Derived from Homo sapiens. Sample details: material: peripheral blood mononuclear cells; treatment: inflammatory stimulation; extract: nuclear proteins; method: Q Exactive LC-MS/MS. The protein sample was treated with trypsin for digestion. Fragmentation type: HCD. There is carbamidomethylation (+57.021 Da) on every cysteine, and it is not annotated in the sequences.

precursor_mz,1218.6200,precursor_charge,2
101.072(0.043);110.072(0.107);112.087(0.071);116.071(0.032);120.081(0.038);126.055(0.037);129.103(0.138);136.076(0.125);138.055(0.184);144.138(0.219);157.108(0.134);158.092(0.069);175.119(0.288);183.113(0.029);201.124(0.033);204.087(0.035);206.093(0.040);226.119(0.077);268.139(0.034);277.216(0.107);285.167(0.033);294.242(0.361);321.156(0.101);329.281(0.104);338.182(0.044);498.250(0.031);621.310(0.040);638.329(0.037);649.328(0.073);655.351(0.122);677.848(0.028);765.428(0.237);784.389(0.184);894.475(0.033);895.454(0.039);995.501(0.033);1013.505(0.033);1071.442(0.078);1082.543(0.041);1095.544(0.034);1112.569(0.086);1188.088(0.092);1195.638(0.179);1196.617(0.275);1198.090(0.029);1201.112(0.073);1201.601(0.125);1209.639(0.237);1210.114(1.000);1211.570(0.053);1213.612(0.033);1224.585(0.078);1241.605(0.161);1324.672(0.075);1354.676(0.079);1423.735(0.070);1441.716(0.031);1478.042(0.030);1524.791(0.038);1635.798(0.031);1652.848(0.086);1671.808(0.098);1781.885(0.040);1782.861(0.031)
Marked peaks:
m/z 175.119: y1
m/z 338.182: y2
m/z 765.428: y6
m/z 894.475: y7
m/z 995.501: y8
m/z 1082.543: y9
m/z 1195.638: y10
m/z 1324.672: y11
m/z 1423.735: y12
m/z 1524.791: y13
m/z 1652.848: y14
m/z 1781.885: y15
m/z 285.167: b2
m/z 655.351: b5
m/z 784.389: b6
m/z 1013.505: b8
m/z 1112.569: b9
m/z 1241.605: b10
m/z 621.310: b10++
m/z 1354.676: b11
m/z 677.848: b11++
m/z 1441.716: b12
m/z 1671.808: b14
m/z 157.108: y1-H2O
m/z 158.092: y1-NH3
m/z 321.156: y2-NH3
m/z 649.328: y5-NH3
m/z 1635.798: y14-NH3
m/z 268.139: b2-NH3
m/z 638.329: b5-NH3
m/z 1095.544: b9-NH3
m/z 1224.585: b10-NH3
m/z 1213.612: a10
m/z 1209.639: prec-H2O++
m/z 1210.114: prec-NH3++
m/z 183.113: int TV-H2O
m/z 201.124: int TV
m/z 101.072: immonium Q
m/z 112.087: immonium R-NH3
m/z 136.076: immonium Y
Hits:
1. RQQLEEQTVELSTEVQSLYR: near certain
Monoisotopic mass: 2435.2292 Da | Error: -1.6 ppm | Explained intensity: 64% | Protein match: DNA repair protein RAD50 (RAD50, Q92878) | Stretches of unproven order: R1-Q2, Q3-E5, V15-L18